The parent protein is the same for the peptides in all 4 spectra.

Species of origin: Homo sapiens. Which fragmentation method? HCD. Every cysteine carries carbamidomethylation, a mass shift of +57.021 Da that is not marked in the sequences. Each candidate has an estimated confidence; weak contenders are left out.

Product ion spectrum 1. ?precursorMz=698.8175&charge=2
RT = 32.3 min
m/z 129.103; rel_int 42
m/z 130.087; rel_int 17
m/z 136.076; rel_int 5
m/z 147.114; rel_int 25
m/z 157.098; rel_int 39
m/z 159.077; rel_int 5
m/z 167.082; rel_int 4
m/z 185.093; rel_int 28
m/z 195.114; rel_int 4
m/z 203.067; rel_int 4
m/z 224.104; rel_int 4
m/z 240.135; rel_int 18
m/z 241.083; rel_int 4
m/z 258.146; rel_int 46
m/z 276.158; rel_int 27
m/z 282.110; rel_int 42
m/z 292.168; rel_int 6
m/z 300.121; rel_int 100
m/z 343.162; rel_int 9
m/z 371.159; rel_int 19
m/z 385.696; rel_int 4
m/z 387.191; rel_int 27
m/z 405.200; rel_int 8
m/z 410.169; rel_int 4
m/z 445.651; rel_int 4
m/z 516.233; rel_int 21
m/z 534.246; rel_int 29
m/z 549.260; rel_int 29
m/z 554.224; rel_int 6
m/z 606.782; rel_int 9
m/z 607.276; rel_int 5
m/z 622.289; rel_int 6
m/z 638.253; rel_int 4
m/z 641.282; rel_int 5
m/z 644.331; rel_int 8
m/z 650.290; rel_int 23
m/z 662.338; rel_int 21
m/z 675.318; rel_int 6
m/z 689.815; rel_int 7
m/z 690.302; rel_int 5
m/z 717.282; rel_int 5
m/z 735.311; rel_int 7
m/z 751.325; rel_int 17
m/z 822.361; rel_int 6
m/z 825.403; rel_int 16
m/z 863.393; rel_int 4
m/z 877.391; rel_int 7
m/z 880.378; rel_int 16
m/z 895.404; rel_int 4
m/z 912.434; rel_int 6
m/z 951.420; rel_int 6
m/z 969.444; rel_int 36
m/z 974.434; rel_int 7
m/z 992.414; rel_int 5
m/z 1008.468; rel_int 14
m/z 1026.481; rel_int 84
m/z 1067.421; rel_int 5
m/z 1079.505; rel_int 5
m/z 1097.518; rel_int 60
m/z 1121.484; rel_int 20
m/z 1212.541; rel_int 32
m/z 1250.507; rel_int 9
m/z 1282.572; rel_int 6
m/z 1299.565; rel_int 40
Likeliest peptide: PSDAGGSYKEEEK
P(correct): 99%
Also possible: none
Peak identities: y1-H2O 129.103 | y1-NH3 130.087 | immonium Y 136.076 | y1 147.114 | a2 157.098 | b2-H2O 167.082 | b2 185.093 | internal SD 203.067 | y2-H2O 258.146 | y2 276.158 | b3-H2O 282.110 | internal YK 292.168 | b3 300.121 | a4 343.162 | b4 371.159 | y3-H2O 387.191 | y3 405.200 | b5-H2O 410.169 | y4-H2O 516.233 | y4 534.246 | y10^2 549.260 | b7-H2O 554.224 | y11^2 606.782 | y12-H2O^2 641.282 | y5-H2O 644.331 | y12^2 650.290 | y5 662.338 | parent-H2O^2 689.815 | parent-NH3^2 690.302 | b8-H2O 717.282 | y6 825.403 | b9 863.393 | y7-NH3 895.404 | y7 912.434 | y8 969.444 | b10-H2O 974.434 | y9-H2O 1008.468 | y9 1026.481 | y10-H2O 1079.505 | y10 1097.518 | b11 1121.484 | y11 1212.541 | b12 1250.507 | y12 1299.565

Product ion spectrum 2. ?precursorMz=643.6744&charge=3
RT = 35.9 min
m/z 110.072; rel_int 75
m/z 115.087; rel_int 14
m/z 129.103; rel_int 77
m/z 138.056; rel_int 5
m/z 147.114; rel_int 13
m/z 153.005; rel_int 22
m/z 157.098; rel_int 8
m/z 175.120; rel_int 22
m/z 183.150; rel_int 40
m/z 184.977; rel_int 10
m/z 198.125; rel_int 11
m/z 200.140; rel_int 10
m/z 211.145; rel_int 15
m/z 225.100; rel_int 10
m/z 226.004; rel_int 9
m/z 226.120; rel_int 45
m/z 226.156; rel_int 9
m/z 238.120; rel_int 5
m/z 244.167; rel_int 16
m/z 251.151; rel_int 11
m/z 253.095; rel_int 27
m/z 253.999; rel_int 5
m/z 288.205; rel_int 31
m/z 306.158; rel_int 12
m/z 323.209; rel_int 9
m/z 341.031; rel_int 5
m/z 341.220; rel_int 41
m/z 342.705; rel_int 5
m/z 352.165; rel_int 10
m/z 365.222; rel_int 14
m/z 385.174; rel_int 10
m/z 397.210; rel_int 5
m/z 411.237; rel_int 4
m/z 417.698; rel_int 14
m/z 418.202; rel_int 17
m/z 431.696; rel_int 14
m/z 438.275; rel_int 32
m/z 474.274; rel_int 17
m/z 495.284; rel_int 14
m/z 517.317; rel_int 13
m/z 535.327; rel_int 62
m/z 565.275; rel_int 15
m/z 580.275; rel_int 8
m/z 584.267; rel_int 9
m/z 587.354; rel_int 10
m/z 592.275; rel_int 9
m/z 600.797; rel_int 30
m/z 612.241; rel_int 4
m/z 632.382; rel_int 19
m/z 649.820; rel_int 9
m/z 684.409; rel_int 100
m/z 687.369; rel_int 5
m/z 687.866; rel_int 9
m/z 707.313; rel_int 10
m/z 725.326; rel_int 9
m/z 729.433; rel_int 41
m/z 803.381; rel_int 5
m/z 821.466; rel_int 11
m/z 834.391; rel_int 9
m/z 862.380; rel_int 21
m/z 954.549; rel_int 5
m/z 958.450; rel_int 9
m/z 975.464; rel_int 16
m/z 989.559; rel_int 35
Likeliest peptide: SDANHSLHLPQPPPPPPK
P(correct): 99%
Also possible: none
Peak identities: immonium H 110.072 | y1-H2O 129.103 | y1 147.114 | y2-H2O 226.156 | y2 244.167 | y3-H2O 323.209 | y3 341.220 | y7^2 365.222 | b8^2 431.696 | y4 438.275 | y5 535.327 | b11-NH3^2 592.275 | b11^2 600.797 | b6 612.241 | y6 632.382 | b7-H2O 707.313 | b7 725.326 | y7 729.433 | a8 834.391 | b8 862.380 | y9 954.549 | b9-NH3 958.450 | b9 975.464

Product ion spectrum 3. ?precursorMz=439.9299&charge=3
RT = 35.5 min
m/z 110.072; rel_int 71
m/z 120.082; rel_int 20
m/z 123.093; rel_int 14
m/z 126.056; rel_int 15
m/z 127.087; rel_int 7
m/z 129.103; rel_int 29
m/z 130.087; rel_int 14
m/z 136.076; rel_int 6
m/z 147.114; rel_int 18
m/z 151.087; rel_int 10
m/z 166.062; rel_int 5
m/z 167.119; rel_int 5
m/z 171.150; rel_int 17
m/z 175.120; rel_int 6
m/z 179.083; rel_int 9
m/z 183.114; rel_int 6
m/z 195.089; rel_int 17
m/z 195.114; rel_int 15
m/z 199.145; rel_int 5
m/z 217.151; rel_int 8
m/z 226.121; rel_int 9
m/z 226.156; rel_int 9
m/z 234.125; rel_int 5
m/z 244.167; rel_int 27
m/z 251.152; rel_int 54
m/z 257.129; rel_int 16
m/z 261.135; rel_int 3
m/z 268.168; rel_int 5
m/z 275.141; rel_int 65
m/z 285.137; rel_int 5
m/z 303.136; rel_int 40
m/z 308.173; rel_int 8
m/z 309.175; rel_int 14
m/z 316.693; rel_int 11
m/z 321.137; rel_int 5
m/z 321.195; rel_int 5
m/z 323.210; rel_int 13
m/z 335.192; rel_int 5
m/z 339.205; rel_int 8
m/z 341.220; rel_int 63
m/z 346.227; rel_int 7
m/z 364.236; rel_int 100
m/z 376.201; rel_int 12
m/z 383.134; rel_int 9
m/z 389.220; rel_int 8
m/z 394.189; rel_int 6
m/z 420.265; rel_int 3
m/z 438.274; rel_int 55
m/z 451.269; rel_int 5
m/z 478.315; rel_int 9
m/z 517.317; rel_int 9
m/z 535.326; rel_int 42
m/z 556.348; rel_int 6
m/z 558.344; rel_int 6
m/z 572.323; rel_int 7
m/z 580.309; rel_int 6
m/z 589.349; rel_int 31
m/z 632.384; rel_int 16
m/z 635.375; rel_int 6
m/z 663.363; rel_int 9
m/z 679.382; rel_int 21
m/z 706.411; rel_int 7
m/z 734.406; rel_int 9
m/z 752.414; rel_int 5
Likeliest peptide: LHLPQPPPPPPK
P(correct): 99%
Also possible: none
Peak identities: immonium H 110.072 | y1-H2O 129.103 | y1-NH3 130.087 | y1 147.114 | internal PP-CO 167.119 | internal PP 195.114 | internal PQ 226.121 | y2-H2O 226.156 | y2 244.167 | b2 251.152 | y5^2 268.168 | y6^2 316.693 | y3-H2O 323.210 | b6-NH3^2 335.192 | internal LPQ 339.205 | y3 341.220 | b3-H2O 346.227 | b3 364.236 | internal PPPP 389.220 | y4-H2O 420.265 | y4 438.274 | y5 535.326 | b5-NH3 572.323 | b5 589.349 | y6 632.384

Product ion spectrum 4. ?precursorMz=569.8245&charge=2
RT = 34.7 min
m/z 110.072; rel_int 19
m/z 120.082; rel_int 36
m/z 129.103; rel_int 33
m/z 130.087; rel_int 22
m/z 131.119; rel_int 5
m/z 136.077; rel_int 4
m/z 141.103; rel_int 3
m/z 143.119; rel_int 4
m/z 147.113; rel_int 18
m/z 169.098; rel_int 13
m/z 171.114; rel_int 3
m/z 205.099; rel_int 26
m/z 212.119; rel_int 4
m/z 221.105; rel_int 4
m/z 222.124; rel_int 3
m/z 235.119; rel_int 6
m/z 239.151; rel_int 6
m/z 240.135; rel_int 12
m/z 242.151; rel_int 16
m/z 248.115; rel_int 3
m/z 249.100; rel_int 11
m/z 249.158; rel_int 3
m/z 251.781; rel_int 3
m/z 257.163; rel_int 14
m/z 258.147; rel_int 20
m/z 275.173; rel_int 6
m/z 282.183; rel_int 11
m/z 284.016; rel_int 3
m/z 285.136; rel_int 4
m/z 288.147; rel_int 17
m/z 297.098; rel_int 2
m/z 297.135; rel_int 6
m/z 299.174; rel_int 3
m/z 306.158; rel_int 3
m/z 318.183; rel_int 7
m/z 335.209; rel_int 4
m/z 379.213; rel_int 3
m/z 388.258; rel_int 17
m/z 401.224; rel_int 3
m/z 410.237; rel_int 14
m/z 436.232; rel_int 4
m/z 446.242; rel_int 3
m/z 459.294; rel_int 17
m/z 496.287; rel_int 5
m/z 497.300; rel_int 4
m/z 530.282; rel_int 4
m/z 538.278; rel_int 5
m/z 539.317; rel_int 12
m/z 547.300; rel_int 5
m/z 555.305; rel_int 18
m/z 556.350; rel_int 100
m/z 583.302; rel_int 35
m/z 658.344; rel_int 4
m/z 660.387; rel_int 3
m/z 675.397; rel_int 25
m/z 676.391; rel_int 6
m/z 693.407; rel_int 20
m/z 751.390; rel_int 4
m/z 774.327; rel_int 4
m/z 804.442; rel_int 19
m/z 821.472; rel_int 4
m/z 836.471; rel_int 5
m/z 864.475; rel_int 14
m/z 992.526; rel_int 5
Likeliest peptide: FGLQHPALQK
P(correct): 99%
Also possible: none
Peak identities: immonium H 110.072 | immonium F 120.082 | y1-H2O 129.103 | y1-NH3 130.087 | internal PA-CO 141.103 | internal GL-CO 143.119 | y1 147.113 | internal PA 169.098 | internal GL 171.114 | b2 205.099 | internal HP 235.119 | internal LQ 242.151 | y2-H2O 257.163 | y2-NH3 258.147 | y2 275.173 | internal PAL 282.183 | internal GLQ 299.174 | internal HPA 306.158 | b3 318.183 | internal LQH 379.213 | y3 388.258 | internal GLQH 436.232 | b4 446.242 | y4 459.294 | y9^2 496.287 | y5-NH3 539.317 | a5 555.305 | y5 556.350 | b5 583.302 | y6 693.407 | b7 751.390 | y7-NH3 804.442 | y7 821.472 | b8 864.475 | b9 992.526

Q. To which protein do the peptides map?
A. Zinc finger and BTB domain-containing protein 39 (ZBTB39, O15060).

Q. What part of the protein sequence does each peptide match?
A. PSDAGGSYKEEEK (175-187), SDANHSLHLPQPPPPPPK (191-208), LHLPQPPPPPPK (197-208), FGLQHPALQK (572-581).

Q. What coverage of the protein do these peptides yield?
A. Sequence coverage is 6% (41 of 712 residues).